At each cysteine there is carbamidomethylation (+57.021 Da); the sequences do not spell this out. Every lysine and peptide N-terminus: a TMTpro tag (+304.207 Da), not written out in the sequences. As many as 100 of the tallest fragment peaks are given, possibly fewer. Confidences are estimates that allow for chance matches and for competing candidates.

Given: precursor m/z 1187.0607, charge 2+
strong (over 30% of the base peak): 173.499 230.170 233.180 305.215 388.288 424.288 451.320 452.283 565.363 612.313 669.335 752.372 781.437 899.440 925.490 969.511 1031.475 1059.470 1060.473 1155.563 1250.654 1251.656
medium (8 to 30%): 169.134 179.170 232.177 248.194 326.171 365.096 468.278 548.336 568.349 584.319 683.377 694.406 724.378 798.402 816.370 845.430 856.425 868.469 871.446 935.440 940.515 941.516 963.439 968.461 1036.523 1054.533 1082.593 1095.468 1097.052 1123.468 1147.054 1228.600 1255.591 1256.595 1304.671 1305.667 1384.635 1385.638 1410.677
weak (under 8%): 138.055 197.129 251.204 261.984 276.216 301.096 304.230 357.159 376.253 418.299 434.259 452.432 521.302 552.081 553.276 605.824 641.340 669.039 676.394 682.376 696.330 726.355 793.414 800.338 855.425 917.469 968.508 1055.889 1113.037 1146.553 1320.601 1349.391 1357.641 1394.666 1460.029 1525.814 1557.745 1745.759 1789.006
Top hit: FCGM[Oxidation]FCPVEGSSENK, probability 0.99
PTMs: oxidation on M4
Elemental formula: C89[13C]14H159N21[15N]4O32S3
Precursor mass error: -1.2 ppm
Share of listed intensity explained: 58%
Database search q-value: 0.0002
Taxon: Rattus norvegicus
Neutral mass: 2372.107 Da
Order not shown by the fragments: P7-V8
Assignments: whole tag = 305.22, int(PVE) = 326.17, int(CPV) = 357.16, int(CGM[Oxidation]) = 365.10, a1 = 424.29, y1 = 451.32, b1 = 452.28, y2-NH3 = 548.34, y2 = 565.36, a2 = 584.32, b2 = 612.31, a3 = 641.34, b3 = 669.34, y3-H2O = 676.39, y3 = 694.41, b4-CH4SO = 752.37, y4 = 781.44, b4 = 816.37, y5 = 868.47, b5-CH4SO = 899.44, y6 = 925.49, a5 = 935.44, b5 = 963.44, y7-H2O = 1036.52, y7 = 1054.53, b6-CH4SO = 1059.47, b6-CH4SO iso1 = 1060.47, a6 = 1095.47, b6 = 1123.47, y9 = 1250.65, y9 iso1 = 1251.66, b8-CH4SO = 1255.59, b9-CH4SO = 1384.64, b9-CH4SO iso1 = 1385.64, y10 = 1410.68, y11 = 1557.75

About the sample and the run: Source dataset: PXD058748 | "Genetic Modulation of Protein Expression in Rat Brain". The sample derives from Rattus norvegicus. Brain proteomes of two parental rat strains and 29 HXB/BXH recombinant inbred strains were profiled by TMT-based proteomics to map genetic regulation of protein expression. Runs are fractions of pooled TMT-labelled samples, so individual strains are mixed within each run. Recorded for this sample: material: whole brain. The peptides come from proteins digested with trypsin. Mass spectrometer Orbitrap Fusion, fragmentation HCD.